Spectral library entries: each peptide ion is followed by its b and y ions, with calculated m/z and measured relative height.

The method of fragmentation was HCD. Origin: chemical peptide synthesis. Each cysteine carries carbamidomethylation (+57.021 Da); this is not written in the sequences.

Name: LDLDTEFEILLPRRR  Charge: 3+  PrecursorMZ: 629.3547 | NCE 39
175.12	100	y1
229.12	72	b2
292.69	3	y4^2
331.22	5	y2
342.20	3	b3
349.23	4	y5^2
405.77	4	y6^2
457.23	3	b4
462.32	16	y7^2
526.84	7	y8^2
584.37	5	y4
600.37	28	y9^2
664.89	14	y10^2
715.42	42	y11^2
772.93	25	y12^2
810.54	2	y6
829.47	19	y13^2
886.99	12	y14^2

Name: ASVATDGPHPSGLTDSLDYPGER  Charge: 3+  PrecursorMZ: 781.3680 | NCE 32
159.08	17	b2
175.12	12	y1
229.62	3	y4^2
258.14	20	b3
304.16	1	y2
329.18	8	b4
361.18	4	y3
458.24	48	y4
621.30	100	y5
646.32	3	b14^2
736.33	51	y6
753.86	7	y14^2
822.39	6	y15^2
836.39	1	b9
849.41	14	y7
870.91	4	y16^2
899.42	31	y17^2
933.44	4	b10
936.44	27	y8
956.94	13	y18^2
1007.46	32	y19^2
1042.98	52	y20^2
1051.47	16	y9
1092.51	13	y21^2
1152.52	10	y10
1190.58	3	b13
1322.62	5	y12
1409.65	4	y13
1506.71	31	y14

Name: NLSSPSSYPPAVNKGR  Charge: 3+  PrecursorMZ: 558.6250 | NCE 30
228.13	35	b2
315.17	6	b3
371.22	4	y7^2
419.75	55	y8^2
474.28	6	y4
501.28	5	y9^2
544.80	3	y10^2
573.35	3	y5
588.31	5	y11^2
636.84	62	y12^2
644.38	3	y6
680.35	17	y13^2
723.87	34	y14^2
741.44	27	y7
838.49	100	y8
1001.55	10	y9
1088.58	5	y10
1175.62	4	y11

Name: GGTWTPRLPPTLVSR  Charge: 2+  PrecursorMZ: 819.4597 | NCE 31
175.12	100	y1
216.10	10	b3
262.15	12	y2
503.22	14	b5
568.35	42	y10^2
582.81	13	b11^2
618.87	12	y11^2
639.35	9	b12^2
688.89	10	b13^2
756.38	29	b7
769.46	93	y7
869.46	28	b8
882.54	34	y8
1164.62	15	b11
1277.70	20	b12
1376.77	12	b13
1463.80	21	b14

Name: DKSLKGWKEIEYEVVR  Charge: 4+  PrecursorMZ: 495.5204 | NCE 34
175.12	46	y1
187.13	6	y3^2
244.13	15	b2
274.19	48	y2
286.67	2	b5^2
315.18	7	b6^2
331.16	7	b3
333.18	9	y5^2
358.20	2	b9^3
373.26	100	y3
395.89	3	b10^3
408.22	2	b7^2
438.91	5	b11^3
444.25	9	b4
472.27	5	b8^2
493.26	4	b12^3
502.30	66	y4
512.61	2	y12^3
536.79	12	b9^2
572.34	5	b5
582.82	3	y9^2
593.33	8	b10^2
629.36	7	b6
657.86	14	b11^2
665.36	32	y5
704.37	3	y11^2
739.39	4	b12^2
768.41	2	y12^2
794.40	6	y6
803.91	2	b13^2
815.44	2	b7
907.49	2	y7
943.54	1	b8
1036.53	2	y8
1072.58	2	b9

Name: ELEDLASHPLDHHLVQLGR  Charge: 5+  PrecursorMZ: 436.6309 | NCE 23
175.12	4	y1
232.14	24	y2
237.15	2	y4^2
243.13	6	b2
345.22	28	y3
411.75	7	y7^2
428.91	5	y11^3
448.21	6	b8^2
473.28	17	y4
474.60	10	y12^3
480.28	17	y8^2
487.20	8	b4
503.61	35	y13^3
527.29	100	y14^3
564.98	16	y15^3
572.35	6	y5
600.29	2	b5
603.32	5	y16^3
642.86	38	y11^2
685.44	6	y6
758.36	1	b7

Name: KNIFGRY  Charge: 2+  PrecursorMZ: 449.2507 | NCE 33
182.08	6	y1
243.15	7	b2
356.23	4	b3
395.20	15	y3
542.27	48	y4
655.36	52	y5
769.40	100	y6

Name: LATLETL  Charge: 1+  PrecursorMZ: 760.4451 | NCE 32
132.10	15	y1
185.13	41	b2
233.15	29	y2
286.18	100	b3
362.19	9	y3
399.26	15	b4
528.30	14	b5
629.35	10	b6

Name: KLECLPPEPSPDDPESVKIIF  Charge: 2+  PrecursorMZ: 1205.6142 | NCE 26
371.23	3	b3
520.35	12	y4
531.26	4	b4
619.42	3	y5
644.34	74	b5
706.45	4	y6
741.40	8	b6
852.89	3	b15^2
883.95	8	y16^2
896.41	5	b16^2
932.55	32	y8
945.94	10	b17^2
967.49	28	b8
1009.99	15	b18^2
1047.57	5	y9
1066.53	100	b19^2
1123.07	86	b20^2
1151.58	8	b10
1259.65	3	y11
1363.66	4	b12
1443.74	4	y13
1478.68	14	b13

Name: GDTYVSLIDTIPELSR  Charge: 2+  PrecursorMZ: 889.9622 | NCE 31
175.12	6	y1
262.15	9	y2
274.10	26	b3
375.24	10	y3
437.17	22	b4
504.28	2	y4
536.24	17	b5
601.33	100	y5
623.27	8	b6
714.41	16	y6
736.35	11	b7
815.46	43	y7
849.44	6	b8
930.49	89	y8
1043.57	84	y9
1156.66	29	y10
1243.69	95	y11
1342.76	20	y12

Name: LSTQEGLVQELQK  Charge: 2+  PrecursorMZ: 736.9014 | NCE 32
147.11	19	y1
201.12	24	b2
275.17	28	y2
302.17	1	b3
388.26	32	y3
430.23	6	b4
517.30	38	y4
559.27	8	b5
586.32	5	y10^2
616.29	6	b6
636.84	2	y11^2
645.36	62	y5
729.38	3	b7
744.43	69	y6
828.45	2	b8
857.51	18	y7
914.53	100	y8
1043.57	66	y9
1085.55	2	b10
1171.63	11	y10
1272.68	8	y11
1359.71	6	y12